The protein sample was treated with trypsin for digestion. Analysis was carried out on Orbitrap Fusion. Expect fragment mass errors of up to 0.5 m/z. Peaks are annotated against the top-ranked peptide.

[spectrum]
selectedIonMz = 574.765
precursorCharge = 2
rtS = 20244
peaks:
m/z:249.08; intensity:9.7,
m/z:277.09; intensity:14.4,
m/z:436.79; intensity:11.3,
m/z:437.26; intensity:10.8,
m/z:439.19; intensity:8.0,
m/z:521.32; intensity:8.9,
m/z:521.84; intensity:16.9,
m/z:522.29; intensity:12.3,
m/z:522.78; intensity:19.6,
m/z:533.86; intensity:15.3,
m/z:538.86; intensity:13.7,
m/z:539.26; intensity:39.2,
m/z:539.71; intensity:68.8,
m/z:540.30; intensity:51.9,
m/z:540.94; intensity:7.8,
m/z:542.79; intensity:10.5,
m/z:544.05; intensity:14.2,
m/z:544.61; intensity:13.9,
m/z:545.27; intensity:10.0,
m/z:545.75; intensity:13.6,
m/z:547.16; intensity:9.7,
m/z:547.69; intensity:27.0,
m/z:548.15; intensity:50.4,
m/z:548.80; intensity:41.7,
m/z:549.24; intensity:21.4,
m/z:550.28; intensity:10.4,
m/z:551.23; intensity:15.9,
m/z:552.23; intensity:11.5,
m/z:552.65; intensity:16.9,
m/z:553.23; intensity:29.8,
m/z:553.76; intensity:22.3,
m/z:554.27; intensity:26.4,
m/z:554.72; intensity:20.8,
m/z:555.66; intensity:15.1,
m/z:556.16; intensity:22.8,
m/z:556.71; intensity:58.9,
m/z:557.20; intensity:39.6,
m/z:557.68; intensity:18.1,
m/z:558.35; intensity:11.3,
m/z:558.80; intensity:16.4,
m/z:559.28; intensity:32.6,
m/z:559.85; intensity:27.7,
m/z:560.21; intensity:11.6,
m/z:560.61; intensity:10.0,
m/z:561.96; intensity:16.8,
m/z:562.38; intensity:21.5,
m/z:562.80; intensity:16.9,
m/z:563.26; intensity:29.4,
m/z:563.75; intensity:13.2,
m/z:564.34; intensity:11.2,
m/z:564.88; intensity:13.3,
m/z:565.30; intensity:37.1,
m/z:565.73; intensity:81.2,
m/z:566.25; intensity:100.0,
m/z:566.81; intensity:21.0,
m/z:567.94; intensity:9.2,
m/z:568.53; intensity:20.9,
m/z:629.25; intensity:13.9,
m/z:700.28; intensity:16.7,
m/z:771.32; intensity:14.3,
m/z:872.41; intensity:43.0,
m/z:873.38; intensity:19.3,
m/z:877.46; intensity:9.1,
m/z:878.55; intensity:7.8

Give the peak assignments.
m/z 629.25: y4
m/z 700.28: y5
m/z 771.32: y6
m/z 872.41: y7
m/z 277.09: b2
m/z 249.08: a2
m/z 565.73: precursor-H2O(2+)
m/z 873.38: y7+i

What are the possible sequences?
YLTAAC[Carbamidomethyl]M[Oxidation]FR
Assignment confidence: 99%

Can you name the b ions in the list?
b2.

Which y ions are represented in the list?
y4, y5, y6 and y7.